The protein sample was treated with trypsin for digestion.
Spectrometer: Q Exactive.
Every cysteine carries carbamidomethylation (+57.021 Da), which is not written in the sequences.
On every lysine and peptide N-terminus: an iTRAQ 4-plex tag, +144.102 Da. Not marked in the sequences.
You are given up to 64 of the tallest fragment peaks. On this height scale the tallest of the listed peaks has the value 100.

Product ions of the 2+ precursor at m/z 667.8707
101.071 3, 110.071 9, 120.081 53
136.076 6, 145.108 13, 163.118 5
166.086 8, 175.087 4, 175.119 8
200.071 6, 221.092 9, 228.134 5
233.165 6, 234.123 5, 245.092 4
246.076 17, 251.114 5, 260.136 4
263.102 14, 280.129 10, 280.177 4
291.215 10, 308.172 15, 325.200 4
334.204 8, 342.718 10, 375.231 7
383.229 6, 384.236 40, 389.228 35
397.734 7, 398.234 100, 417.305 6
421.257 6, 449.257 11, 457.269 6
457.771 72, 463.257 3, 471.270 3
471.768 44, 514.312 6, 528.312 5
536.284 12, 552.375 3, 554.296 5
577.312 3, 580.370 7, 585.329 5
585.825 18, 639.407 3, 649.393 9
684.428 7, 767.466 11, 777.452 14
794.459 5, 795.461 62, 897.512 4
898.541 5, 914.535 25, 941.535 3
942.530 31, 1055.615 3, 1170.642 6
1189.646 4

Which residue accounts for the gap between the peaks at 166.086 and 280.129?
The gap is 114.043, which matches asparagine (N), residue mass 114.043.

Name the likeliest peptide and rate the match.
KYSQFINF
ID confidence: firm, 98%

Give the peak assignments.
398.234 [b(4)++]; 795.461 [b(4)+]; 120.081 [imm. F]; 471.768 [b(5)++]; 389.228 [b(4)-H2O++]; 942.530 [b(5)+]; 914.535 [a(5)+]; 263.102 [y(2)-NH3+]; 777.452 [b(4)-H2O+]; 145.108 [intact tag]; 767.466 [a(4)+]; 280.129 [y(2)+]; 649.393 [b(3)-H2O+]; 166.086 [y(1)+]; 580.370 [b(2)+]; 417.305 [b(1)+]; 136.076 [imm. Y]; 585.329 [b(7)++]; 528.312 [b(6)++]; 228.134 [internal IN]; 552.375 [a(2)+]; 639.407 [a(3)+]; 1055.615 [b(6)+]; 463.257 [b(5)-NH3++]; 101.071 [imm. Q]

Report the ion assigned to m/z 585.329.
Peak at m/z 585.329, assigned b(7)++: the first 7 residues (KYSQFIN), charge 2+.